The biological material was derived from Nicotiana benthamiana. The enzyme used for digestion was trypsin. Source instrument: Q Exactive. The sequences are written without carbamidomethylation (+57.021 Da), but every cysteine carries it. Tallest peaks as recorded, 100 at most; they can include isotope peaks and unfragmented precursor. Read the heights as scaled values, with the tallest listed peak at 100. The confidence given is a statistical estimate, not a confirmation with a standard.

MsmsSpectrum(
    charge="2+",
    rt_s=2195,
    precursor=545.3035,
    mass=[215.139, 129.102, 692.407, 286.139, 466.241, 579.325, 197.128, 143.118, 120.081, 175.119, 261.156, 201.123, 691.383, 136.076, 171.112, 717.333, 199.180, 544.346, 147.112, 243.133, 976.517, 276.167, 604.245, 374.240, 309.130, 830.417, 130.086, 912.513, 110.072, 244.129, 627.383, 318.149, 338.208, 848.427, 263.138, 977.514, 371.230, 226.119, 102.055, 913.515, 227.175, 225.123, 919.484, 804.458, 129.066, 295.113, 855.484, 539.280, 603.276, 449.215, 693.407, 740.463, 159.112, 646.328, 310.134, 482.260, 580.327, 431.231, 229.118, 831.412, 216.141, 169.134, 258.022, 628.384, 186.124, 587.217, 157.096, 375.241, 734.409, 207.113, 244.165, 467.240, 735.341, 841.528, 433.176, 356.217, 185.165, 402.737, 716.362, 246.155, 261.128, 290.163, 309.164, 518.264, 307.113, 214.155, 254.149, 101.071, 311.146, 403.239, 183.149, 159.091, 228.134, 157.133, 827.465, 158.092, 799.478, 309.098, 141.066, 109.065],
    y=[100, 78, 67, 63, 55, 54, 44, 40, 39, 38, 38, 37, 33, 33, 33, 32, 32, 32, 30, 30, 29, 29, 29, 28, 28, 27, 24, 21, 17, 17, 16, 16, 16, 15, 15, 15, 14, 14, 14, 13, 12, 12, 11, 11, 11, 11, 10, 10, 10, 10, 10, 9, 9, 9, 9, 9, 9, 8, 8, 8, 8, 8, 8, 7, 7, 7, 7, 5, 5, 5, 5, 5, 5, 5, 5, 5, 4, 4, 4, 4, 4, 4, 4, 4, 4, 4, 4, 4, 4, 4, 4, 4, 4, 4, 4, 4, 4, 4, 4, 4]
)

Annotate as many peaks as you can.
  147.112 y1
  261.156 y2
  374.240 y3
  691.383 y6
  804.458 y7
  402.737 y7++
  919.484 y8
  976.517 y9
  171.112 b2
  286.139 b3
  603.276 b6
  716.362 b7
  129.102 y1-H2O
  130.086 y1-NH3
  244.129 y2-NH3
  627.383 y6-CH4SO
  740.463 y7-CH4SO
  912.513 y9-CH4SO
  482.260 b5-CH4SO
  539.280 b6-CH4SO
  143.118 a2
  318.149 int(IM(+15.99)G)
  431.231 int(IM(+15.99)GI)
  433.176 int(GDIM(+15.99))
  375.241 y3 M+1
  403.239 y7++ M+1
  628.384 y6-CH4SO M+1
  913.515 y9-CH4SO M+1
  977.514 y9 M+1

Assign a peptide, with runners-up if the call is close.
  LGDIM(+15.99)GILNK (99%)

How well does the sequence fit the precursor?
m/z calculated: 545.3023. Resulting error: +2.3 ppm.

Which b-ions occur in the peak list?
b2, b3, b6 and b7.

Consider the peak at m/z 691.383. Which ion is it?
m/z 691.383 is labelled y6, which refers to the last 6 residues (MGILNK), charge 1+.